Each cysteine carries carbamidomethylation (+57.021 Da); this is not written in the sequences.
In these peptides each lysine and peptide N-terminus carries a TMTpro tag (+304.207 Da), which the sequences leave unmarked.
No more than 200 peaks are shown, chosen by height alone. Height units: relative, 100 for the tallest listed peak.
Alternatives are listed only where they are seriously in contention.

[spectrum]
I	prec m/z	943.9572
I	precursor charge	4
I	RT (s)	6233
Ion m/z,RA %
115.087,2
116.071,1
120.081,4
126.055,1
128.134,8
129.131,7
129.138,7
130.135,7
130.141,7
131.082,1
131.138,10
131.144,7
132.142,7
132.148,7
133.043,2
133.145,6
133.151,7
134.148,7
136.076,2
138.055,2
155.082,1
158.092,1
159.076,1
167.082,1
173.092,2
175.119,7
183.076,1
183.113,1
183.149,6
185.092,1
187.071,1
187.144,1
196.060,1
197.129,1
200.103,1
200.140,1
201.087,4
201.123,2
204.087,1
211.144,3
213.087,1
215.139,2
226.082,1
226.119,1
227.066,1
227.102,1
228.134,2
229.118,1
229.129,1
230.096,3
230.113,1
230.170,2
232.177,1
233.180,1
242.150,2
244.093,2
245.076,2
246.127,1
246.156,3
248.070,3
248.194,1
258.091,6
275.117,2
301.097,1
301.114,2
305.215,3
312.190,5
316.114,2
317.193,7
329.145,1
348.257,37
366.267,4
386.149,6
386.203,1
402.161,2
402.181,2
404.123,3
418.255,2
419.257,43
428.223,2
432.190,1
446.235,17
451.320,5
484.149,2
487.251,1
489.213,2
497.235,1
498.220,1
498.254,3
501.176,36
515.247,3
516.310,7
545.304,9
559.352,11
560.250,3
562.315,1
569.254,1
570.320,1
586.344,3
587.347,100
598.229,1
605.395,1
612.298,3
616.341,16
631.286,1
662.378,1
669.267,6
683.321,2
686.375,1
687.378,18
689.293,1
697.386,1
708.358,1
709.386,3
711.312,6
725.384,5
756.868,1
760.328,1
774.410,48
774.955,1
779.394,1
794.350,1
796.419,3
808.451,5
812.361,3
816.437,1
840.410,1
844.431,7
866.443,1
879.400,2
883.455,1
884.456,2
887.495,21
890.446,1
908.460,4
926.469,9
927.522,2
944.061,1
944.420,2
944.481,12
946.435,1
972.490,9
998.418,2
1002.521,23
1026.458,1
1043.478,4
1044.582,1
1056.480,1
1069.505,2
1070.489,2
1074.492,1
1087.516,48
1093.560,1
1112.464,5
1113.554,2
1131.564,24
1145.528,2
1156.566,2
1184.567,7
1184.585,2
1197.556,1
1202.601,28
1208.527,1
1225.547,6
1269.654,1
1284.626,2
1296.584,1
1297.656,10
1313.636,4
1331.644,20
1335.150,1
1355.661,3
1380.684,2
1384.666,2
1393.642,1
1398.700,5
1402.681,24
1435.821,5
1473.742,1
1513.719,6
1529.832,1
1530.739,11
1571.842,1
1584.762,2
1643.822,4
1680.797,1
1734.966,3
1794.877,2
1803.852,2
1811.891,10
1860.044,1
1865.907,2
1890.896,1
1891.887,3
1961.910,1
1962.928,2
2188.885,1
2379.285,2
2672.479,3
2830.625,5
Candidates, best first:
1) NPAPCQDPITGENLASCLQAEAEDISAAVEAAR	0.99
PTMs: only the fixed ones | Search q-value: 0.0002
Fragment ions: 128.134 = reporter ion, 129.131 = reporter ion, 129.138 = reporter ion, 130.135 = reporter ion, 130.141 = reporter ion, 131.082 = int TG-CO, 131.138 = reporter ion, 131.144 = reporter ion, 132.142 = reporter ion, 132.148 = reporter ion, 133.043 = immonium C(cam), 133.145 = reporter ion, 133.151 = reporter ion, 134.148 = reporter ion, 158.092 = y1-NH3, 159.076 = int TG, 173.092 = int AE-CO, 175.119 = y1, 183.076 = int AE-H2O, 183.113 = int IS-H2O, 183.149 = int PI-CO, 185.092 = int DP-CO, 187.071 = int GE, 187.144 = int IT-CO, 197.129 = int IT-H2O, 200.103 = int QA, 200.140 = int NL-CO, 201.087 = int AE, 201.123 = int IS, 211.144 = int PI, 213.087 = int DP, 215.139 = int IT, 227.066 = int ED-H2O, 228.134 = int NL, 229.118 = int DI, 229.129 = y2-NH3, 230.096 = int PC-CO, 230.113 = int SAA, 242.150 = int LQ, 244.093 = int QD, 245.076 = int ED, 246.156 = y2, 248.070 = int SC, 258.091 = int PC, 301.114 = int GEN, 305.215 = cleaved tag, 312.190 = int PIT, 316.114 = int AED, 317.193 = y3, 329.145 = int QAE, 386.149 = int PCQ, 386.203 = int NLAS, 402.161 = int TGEN, 402.181 = int CLQ, 404.123 = int CQD, 419.257 = b1, 428.223 = y4-H2O, 432.190 = int LASC, 446.235 = y4, 489.213 = int SCLQ, 498.254 = int PITGE, 501.176 = int PCQD, 516.310 = b2, 545.304 = y5, 559.352 = a3, 570.320 = b3-NH3, 587.347 = b3, 598.229 = int PCQDP, 612.298 = int PITGEN, 616.341 = y6, 669.267 = int PAPCQD, 687.378 = y7, 711.312 = int PCQDPI, 756.868 = y15-H2O(2+), 774.410 = y8, 816.437 = a5, 844.431 = b5, 887.495 = y9, 972.490 = b6, 1002.521 = y10, 1069.505 = b7-H2O, 1070.489 = b7-NH3, 1087.516 = b7, 1113.554 = y11-H2O, 1131.564 = y11, 1156.566 = a8, 1184.567 = b8, 1184.585 = y12-H2O, 1202.601 = y12, 1269.654 = a9, 1297.656 = b9, 1313.636 = y13-H2O, 1331.644 = y13, 1335.150 = y26-NH3(2+), 1380.684 = b10-H2O, 1384.666 = y14-H2O, 1398.700 = b10, 1402.681 = y14, 1513.719 = y15-NH3, 1530.739 = y15, 1584.762 = b12, 1643.822 = y16, 1680.797 = b13-H2O, 1794.877 = b14-NH3, 1803.852 = y17, 1811.891 = b14, 1865.907 = b15-NH3, 1890.896 = y18, 1961.910 = y19

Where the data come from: The sample was taken from Rattus norvegicus. Experimental condition: material: hippocampus; time: aged (70 weeks old at start); tmt mix: ethanol gavage and water gavage rats; fraction: 12. Digest: trypsin. Measurements were performed with Q Exactive HF as the instrument.